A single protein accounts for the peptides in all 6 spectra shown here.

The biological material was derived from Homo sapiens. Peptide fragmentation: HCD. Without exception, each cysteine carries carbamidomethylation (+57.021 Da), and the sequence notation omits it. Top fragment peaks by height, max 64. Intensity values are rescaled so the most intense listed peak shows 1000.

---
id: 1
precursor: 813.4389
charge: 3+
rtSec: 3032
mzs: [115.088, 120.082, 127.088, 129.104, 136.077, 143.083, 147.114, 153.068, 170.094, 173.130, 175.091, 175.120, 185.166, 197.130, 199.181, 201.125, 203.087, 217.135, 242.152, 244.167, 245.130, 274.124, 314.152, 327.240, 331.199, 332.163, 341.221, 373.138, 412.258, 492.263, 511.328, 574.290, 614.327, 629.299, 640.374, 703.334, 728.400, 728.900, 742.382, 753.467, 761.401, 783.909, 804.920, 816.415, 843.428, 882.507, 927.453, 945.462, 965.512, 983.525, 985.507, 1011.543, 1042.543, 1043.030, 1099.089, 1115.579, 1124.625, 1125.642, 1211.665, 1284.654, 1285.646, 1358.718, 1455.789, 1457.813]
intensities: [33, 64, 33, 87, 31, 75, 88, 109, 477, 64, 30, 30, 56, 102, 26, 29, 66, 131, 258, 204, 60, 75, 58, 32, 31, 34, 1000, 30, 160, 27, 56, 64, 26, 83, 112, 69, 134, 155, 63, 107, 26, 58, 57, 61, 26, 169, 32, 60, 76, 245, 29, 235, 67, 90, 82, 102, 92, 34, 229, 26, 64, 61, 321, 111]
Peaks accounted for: 147.114: y1, 244.167: y2, 341.221: y3, 412.258: y4, 511.328: y5, 640.374: y6, 753.467: y7, 882.507: y8, 1011.543: y9, 1124.625: y10, 1211.665: y11, 1358.718: y12, 1455.789: y13, 728.400: y13++, 983.525: b8, 492.263: b8++, 614.327: b10++, 843.428: b14++, 129.104: y1-H2O, 783.909: y14-NH3++, 965.512: b8-H2O, 173.130: internal SI-CO, 201.125: internal SI, 217.135: internal PF-CO, 245.130: internal PF, 314.152: internal PFS-H2O, 332.163: internal PFS, 574.290: internal PFSIE, 703.334: internal PFSIEE, 120.082: F immonium, 728.900: y13++ isotope
Top candidate: AVLWEQKQPFSIEEIEVAPPK
Estimated confidence: 99%

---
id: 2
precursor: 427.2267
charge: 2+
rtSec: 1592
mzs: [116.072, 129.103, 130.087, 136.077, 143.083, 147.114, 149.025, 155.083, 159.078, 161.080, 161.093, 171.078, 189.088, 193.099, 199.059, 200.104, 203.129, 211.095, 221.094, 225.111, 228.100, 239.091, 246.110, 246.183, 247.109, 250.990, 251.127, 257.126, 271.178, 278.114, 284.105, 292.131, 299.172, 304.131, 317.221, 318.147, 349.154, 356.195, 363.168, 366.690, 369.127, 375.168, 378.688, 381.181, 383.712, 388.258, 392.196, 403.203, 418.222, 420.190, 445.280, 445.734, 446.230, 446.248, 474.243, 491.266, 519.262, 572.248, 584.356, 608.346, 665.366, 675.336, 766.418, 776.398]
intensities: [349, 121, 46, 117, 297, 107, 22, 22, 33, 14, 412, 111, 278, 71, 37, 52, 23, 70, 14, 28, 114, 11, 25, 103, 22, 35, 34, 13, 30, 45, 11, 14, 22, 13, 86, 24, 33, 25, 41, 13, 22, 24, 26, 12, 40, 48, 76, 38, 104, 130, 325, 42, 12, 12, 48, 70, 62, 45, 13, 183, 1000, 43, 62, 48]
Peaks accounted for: 147.114: y1, 246.183: y2, 317.221: y3, 388.258: y4, 445.280: y5, 608.346: y6, 665.366: y7, 766.418: y8, 383.712: y8++, 189.088: b2, 246.110: b3, 129.103: y1-H2O, 130.087: y1-NH3, 171.078: b2-H2O, 228.100: b3-H2O, 161.093: a2, 418.222: precursor-H2O++, 143.083: internal AA, 159.078: internal TG, 193.099: internal GY-CO, 200.104: internal GAA, 221.094: internal GY, 278.114: internal GYG, 292.131: internal YGA, 299.172: internal GAAV, 349.154: internal GYGA, 363.168: internal YGAA, 136.077: Y immonium
Top candidate: STGYGAAVK
Estimated confidence: 99%

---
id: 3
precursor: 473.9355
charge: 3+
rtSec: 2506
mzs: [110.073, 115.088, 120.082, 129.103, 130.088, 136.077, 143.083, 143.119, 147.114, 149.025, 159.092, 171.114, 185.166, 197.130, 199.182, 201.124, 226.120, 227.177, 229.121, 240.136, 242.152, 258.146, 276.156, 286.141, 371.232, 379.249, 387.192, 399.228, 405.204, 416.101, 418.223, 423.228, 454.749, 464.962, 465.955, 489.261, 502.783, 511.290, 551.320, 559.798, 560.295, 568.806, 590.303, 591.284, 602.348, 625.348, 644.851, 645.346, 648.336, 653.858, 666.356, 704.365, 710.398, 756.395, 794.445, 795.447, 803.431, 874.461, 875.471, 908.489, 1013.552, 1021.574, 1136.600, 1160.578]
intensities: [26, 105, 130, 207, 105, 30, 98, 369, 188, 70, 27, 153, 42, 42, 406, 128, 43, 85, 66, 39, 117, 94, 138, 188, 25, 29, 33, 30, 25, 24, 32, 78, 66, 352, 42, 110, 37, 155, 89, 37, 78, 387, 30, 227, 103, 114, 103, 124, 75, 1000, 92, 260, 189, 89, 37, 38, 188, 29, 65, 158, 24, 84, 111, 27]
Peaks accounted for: 147.114: y1, 276.156: y2, 423.228: y3, 551.320: y4, 666.356: y5, 794.445: y6, 908.489: y7, 454.749: y7++, 1021.574: y8, 511.290: y8++, 1136.600: y9, 568.806: y9++, 625.348: y10++, 653.858: y11++, 171.114: b2, 399.228: b4, 129.103: y1-H2O, 130.088: y1-NH3, 258.146: y2-H2O, 648.336: y5-H2O, 502.783: y8-NH3++, 559.798: y9-H2O++, 560.295: y9-NH3++, 644.851: y11-H2O++, 645.346: y11-NH3++, 143.119: a2, 371.232: a4, 710.398: precursor++, 201.124: internal ID-CO, 229.121: internal ID, 286.141: internal GID, 120.082: F immonium, 795.447: y6 isotope
Top candidate: IGIDLNKDKFEK
Estimated confidence: 99%

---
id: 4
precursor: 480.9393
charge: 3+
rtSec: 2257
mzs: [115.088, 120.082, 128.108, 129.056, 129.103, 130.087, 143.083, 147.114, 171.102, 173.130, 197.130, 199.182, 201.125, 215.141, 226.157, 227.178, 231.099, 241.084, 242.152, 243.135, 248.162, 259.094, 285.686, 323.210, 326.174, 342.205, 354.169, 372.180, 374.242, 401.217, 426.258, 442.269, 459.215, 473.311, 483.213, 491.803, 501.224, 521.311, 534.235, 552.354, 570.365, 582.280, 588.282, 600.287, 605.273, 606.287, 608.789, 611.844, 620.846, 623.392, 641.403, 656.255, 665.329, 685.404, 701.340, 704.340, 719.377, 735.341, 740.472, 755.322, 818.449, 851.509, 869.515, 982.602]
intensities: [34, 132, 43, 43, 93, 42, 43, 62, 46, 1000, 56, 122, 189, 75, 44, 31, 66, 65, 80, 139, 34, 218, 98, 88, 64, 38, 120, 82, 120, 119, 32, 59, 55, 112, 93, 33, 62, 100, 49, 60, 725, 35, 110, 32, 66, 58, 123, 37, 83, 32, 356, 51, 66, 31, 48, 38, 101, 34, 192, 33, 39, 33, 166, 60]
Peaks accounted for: 147.114: y1, 248.162: y2, 473.311: y4, 570.365: y5, 285.686: y5++, 641.403: y6, 740.472: y7, 869.515: y8, 982.602: y9, 491.803: y9++, 620.846: y11++, 201.125: b2, 459.215: b4, 701.340: b6, 129.103: y1-H2O, 130.087: y1-NH3, 552.354: y5-H2O, 623.392: y6-H2O, 851.509: y8-H2O, 426.258: y8-H2O++, 611.844: y11-H2O++, 173.130: a2, 215.141: internal IE-CO, 226.157: internal PK, 231.099: internal EE-CO, 241.084: internal EE-H2O, 243.135: internal IE, 259.094: internal EE, 323.210: internal PPK, 342.205: internal IEV, 354.169: internal IEE-H2O, 372.180: internal IEE, 501.224: internal EEIE
Top candidate: SIEEIEVAPPKTK
Estimated confidence: 99%

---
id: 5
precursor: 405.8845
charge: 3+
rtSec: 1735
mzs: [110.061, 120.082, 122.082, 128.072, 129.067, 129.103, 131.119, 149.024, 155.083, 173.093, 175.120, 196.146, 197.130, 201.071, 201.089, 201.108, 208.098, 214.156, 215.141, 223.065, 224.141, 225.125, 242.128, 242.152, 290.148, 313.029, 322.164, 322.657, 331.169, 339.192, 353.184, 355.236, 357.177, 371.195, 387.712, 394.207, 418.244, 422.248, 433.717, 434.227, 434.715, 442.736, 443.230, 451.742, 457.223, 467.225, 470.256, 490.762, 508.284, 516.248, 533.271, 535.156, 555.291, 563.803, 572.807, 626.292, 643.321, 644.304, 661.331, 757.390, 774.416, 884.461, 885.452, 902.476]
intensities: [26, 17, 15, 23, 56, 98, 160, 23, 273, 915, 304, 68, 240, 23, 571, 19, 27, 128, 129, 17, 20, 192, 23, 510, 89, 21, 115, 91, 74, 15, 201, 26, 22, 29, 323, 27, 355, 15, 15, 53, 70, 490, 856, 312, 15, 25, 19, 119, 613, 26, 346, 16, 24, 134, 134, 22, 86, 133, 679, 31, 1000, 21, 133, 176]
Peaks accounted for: 175.120: y1, 290.148: y2, 418.244: y3, 533.271: y4, 661.331: y5, 331.169: y5++, 774.416: y6, 387.712: y6++, 902.476: y7, 451.742: y7++, 508.284: y8++, 339.192: y8+++, 572.807: y9++, 201.089: b2, 516.248: y4-NH3, 643.321: y5-H2O, 644.304: y5-NH3, 322.164: y5-H2O++, 322.657: y5-NH3++, 757.390: y6-NH3, 884.461: y7-H2O, 885.452: y7-NH3, 442.736: y7-H2O++, 443.230: y7-NH3++, 563.803: y9-H2O++, 173.093: a2, 214.156: internal IQ-CO, 242.152: internal IQ, 353.184: internal EIQ-H2O, 355.236: internal IQI, 357.177: internal IQD, 371.195: internal EIQ
Top candidate: AEIQIQDKDR
Estimated confidence: 99%

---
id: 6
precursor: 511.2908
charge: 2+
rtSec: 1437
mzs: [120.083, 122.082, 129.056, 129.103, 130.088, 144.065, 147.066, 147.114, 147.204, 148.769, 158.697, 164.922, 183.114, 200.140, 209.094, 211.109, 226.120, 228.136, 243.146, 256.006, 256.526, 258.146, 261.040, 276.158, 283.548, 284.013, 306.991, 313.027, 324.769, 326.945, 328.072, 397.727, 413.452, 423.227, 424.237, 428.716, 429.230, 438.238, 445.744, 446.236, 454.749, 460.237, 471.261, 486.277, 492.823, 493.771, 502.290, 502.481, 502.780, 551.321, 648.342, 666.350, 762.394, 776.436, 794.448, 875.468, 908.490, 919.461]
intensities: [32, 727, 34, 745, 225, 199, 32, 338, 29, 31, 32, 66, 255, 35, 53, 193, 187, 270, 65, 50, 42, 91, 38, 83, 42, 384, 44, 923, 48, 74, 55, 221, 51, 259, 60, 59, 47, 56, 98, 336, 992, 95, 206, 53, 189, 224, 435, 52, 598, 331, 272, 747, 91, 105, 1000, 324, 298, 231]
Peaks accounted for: 147.114: y1, 276.158: y2, 423.227: y3, 551.321: y4, 666.350: y5, 794.448: y6, 397.727: y6++, 908.490: y7, 454.749: y7++, 228.136: b2, 471.261: b4, 875.468: b7, 438.238: b7++, 129.103: y1-H2O, 130.088: y1-NH3, 258.146: y2-H2O, 648.342: y5-H2O, 776.436: y6-H2O, 445.744: y7-H2O++, 446.236: y7-NH3++, 211.109: b2-NH3, 429.230: b7-H2O++, 200.140: a2, 502.290: precursor-H2O++, 502.780: precursor-NH3++, 243.146: internal NK, 120.083: F immonium
Top candidate: LNKDKFEK
Estimated confidence: 99%

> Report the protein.
All-trans-retinol dehydrogenase [NAD(+)] ADH7 (ADH7, P40394).

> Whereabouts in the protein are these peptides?
AEIQIQDKDR (3-12), AVLWEQKQPFSIEEIEVAPPK (25-45), SIEEIEVAPPKTK (35-47), STGYGAAVK (189-197), IGIDLNKDKFEK (232-243), LNKDKFEK (236-243).

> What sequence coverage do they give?
Sequence coverage is 14% (54 of 386 residues).